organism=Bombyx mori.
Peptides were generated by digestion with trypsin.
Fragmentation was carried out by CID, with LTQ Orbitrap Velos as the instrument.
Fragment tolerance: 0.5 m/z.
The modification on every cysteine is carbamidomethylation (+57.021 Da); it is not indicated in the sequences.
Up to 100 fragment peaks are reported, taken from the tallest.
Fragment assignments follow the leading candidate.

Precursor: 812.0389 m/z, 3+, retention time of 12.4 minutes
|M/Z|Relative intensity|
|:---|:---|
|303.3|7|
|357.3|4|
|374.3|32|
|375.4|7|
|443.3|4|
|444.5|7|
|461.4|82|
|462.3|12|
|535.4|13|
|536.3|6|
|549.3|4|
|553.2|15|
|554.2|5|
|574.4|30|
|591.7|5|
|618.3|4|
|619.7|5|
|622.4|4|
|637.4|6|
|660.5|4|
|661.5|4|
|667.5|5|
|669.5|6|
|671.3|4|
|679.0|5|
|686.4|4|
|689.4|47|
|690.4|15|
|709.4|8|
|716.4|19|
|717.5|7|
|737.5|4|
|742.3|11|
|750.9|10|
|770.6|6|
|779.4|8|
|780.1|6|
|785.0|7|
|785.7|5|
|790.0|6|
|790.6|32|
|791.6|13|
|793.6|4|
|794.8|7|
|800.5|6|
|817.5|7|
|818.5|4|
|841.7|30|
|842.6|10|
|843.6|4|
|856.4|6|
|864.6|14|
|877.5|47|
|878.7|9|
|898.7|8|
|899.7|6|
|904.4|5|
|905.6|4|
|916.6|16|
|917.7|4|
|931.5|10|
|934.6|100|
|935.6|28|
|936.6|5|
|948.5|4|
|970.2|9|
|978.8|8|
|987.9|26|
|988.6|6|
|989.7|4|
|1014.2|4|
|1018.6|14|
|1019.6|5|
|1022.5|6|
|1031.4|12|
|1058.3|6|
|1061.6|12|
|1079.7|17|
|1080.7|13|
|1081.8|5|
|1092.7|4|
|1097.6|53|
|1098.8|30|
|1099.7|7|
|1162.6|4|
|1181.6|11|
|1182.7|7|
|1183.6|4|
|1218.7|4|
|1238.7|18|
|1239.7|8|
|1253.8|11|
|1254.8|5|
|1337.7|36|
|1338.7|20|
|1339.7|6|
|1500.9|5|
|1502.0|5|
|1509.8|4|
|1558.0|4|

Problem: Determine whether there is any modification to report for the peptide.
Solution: No modifications to list.

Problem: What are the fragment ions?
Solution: 303.3 y2, 374.3 y3, 461.4 y4, 574.4 y5, 689.4 y6, 790.6 y7, 877.5 y8, 934.6 y9, 1097.6 y10, 1253.8 y12, 553.2 b5, 716.4 b6, 817.5 b7, 904.4 b8, 1018.6 b9, 1181.6 b10, 1238.7 b11, 1337.7 b12, 669.5 b12^2, 750.9 b13^2, 779.4 b14^2, 987.9 b18^2, 1031.4 b19^2, 357.3 y3-NH3, 443.3 y4-H2O, 916.6 y9-H2O, 1079.7 y10-H2O, 535.4 b5-H2O, 864.6 b16-H2O^2, 978.8 b18-H2O^2, 375.4 y3+i, 462.3 y4+i, 536.3 b5-H2O+i, 554.2 b5+i, 690.4 y6+i, 717.5 b6+i, 791.6 y7+i, 818.5 b7+i, 878.7 y8+i, 917.7 y9-H2O+i, 935.6 y9+i, 1019.6 b9+i, 1080.7 y10-H2O+i, 1098.8 y10+i, 1182.7 b10+i, 1239.7 b11+i, 1254.8 y12+i, 1338.7 b12+i

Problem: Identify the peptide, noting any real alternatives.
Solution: HDNSVYTSNYGVYGSTDISAQR
Reliability: 99%

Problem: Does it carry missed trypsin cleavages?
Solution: There are none.

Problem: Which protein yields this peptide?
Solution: UBA domain-containing protein (A0A8R2R5I2), residues 346 to 367 (not unique: other genes encoding it, 9).

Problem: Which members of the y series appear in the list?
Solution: y2, y3, y4, y5, y6, y7, y8, y9, y10 and y12.